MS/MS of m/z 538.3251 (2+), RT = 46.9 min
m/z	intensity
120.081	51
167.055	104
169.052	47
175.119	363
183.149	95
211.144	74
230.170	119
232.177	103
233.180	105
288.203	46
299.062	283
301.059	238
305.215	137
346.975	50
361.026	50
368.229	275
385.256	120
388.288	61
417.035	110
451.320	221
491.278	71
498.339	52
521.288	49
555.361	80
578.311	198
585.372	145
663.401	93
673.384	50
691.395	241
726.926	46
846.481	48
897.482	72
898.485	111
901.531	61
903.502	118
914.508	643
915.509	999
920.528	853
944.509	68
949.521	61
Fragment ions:
m/z 175.119: y1
m/z 288.203: y2
m/z 305.215: intact tag
m/z 368.229: y3-NH3
m/z 385.256: y3
m/z 491.278: b2
m/z 498.339: y4
m/z 578.311: b3
m/z 585.372: y5
m/z 663.401: a4
m/z 673.384: b4-H2O
m/z 691.395: b4
m/z 901.531: b6
Sequence: (tmtpro)-GESIPIR
Reliability: 99%
Formula: C41[13C]7H83N11[15N]2O14; Matched intensity: 28%; Bond coverage: 5 of 6; Observed mass: 1074.636 Da

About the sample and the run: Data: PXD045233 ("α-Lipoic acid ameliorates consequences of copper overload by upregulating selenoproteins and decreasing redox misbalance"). Sample source (organism): Mus musculus. The study tests whether alpha-lipoic acid (LA) mitigates copper overload in mouse 3T3-L1 preadipocytes lacking the copper transporter Atp7a, comparing it with the copper chelator bathocuproinedisulfonate (BCS). Wild type and Atp7a knockout cells were treated with or without LA or BCS for 10 days, and their proteomes were compared by TMT-labelled and DIA proteomics. Sample details: strain: 3T3-L1; material: preadipocytes; method: TMTpro labelling, no fractionation. Enzyme: trypsin. Fragmentation = HCD.